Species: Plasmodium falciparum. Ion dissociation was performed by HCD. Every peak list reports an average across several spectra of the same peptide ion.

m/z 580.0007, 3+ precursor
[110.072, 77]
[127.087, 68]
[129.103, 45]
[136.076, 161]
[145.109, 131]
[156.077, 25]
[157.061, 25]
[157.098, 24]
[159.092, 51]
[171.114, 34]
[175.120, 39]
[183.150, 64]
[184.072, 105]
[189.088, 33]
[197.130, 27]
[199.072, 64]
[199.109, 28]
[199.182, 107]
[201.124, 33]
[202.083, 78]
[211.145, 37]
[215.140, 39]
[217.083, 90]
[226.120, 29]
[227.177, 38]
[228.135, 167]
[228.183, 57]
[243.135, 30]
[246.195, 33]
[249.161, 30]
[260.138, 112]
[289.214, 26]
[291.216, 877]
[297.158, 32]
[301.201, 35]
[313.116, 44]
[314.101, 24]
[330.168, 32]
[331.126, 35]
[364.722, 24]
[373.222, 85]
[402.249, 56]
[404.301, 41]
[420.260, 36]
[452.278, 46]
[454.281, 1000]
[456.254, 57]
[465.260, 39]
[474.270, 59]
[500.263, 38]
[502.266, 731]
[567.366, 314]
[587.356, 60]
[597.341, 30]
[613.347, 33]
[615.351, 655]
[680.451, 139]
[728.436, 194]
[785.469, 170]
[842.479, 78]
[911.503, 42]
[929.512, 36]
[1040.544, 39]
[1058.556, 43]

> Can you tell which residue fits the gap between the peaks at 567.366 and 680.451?
Gap: 113.085 | Match: leucine or isoleucine (L/I) | Residue mass: 113.084

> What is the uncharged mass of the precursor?
A neutral mass of 1736.980 Da follows from (m/z − 1.00728) × 3.

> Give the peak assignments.
291.216 = y1 +K(+144.10), 454.281 = y2 +Y, 567.366 = y3 +I, 680.451 = y4 +L, 260.138 = b1 +(+144.10)-D, 373.222 = b2 +L, 502.266 = b3 +E, 615.351 = b4 +I, 728.436 = b5 +I, 842.479 = b6 +N, 929.512 = b7 +S, 1058.556 = b8 +E, 597.341 = b4-18, 911.503 = b7-18, 1040.544 = b8-18, 474.270 = a3, 587.356 = a4, 184.072 = internal-NS-18, 189.088 = internal-SE-28, 199.072 = internal-SE-18, 199.182 = internal-II-28, 202.083 = internal-NS, 215.140 = internal-LE-28, 217.083 = internal-SE, 227.177 = internal-II, 228.135 = internal-IN, 243.135 = internal-LE, 313.116 = internal-NSE-18, 330.168 = internal-SEL, 331.126 = internal-NSE, 136.076 = imm Y, 145.109 = whole tag

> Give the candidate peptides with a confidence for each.
(+144.10)-DLEIINSELIYK(+144.10)
Estimated confidence: 0.99

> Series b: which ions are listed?
b1, b2, b3, b4, b5, b6, b7 and b8.

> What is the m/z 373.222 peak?
The signal at m/z 373.222 corresponds to b2, namely the first 2 residues (DL), charge 1+.

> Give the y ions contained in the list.
y1, y2, y3 and y4.